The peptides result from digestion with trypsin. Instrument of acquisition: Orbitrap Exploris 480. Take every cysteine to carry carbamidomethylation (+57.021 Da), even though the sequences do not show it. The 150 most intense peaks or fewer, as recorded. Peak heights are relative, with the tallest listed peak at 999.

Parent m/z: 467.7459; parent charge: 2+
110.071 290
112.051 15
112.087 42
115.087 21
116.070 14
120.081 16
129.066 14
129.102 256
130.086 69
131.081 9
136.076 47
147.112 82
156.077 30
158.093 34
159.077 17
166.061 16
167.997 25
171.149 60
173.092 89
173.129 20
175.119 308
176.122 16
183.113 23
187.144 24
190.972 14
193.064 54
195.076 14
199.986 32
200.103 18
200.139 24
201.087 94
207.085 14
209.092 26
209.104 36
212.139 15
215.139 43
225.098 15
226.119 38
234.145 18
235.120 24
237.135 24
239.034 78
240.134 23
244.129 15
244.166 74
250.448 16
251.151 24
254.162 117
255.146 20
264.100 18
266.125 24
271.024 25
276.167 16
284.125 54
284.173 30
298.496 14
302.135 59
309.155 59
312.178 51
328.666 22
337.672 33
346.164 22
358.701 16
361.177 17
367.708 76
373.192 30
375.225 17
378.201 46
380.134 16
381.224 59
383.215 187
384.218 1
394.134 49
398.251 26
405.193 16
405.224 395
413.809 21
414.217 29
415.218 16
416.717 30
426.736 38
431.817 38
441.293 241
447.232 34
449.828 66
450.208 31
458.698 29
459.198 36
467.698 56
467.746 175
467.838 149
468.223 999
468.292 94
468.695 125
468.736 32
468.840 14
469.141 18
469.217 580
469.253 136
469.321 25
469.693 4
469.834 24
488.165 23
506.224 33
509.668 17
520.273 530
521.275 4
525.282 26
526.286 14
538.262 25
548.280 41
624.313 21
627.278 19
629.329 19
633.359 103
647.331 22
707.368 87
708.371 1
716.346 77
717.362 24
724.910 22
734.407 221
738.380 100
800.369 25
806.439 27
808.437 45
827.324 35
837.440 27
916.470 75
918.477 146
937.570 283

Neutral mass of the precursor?
Computed: 933.477 Da. Method: (m/z − 1.00728) × 2.

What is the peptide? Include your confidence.
AETLHAHR
Posterior probability: 0.99
Close rivals: none in contention

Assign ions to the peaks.
110.071 (immonium H), 112.087 (immonium R-17), 158.093 (y(1)-17), 173.092 (a(2)), 175.119 (y(1)), 176.122 (y(1) isotope), 201.087 (b(2)), 284.125 (b(3)-18), 302.135 (b(3)), 312.178 (y(2)), 346.164 (int HAH), 358.701 (y(6)-18^2), 367.708 (y(6)^2), 383.215 (y(3)), 384.218 (y(3) isotope), 467.746 (prec^2), 520.273 (y(4)), 521.275 (y(4) isotope), 633.359 (y(5)), 734.407 (y(6))

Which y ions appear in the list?
y1, y2, y3, y4, y5 and y6.

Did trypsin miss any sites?
No site was missed.

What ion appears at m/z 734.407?
The ion y(6) accounts for m/z 734.407: the last 6 residues (TLHAHR), charge 1+.

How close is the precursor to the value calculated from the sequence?
Computed m/z 467.7463, giving -0.9 ppm error.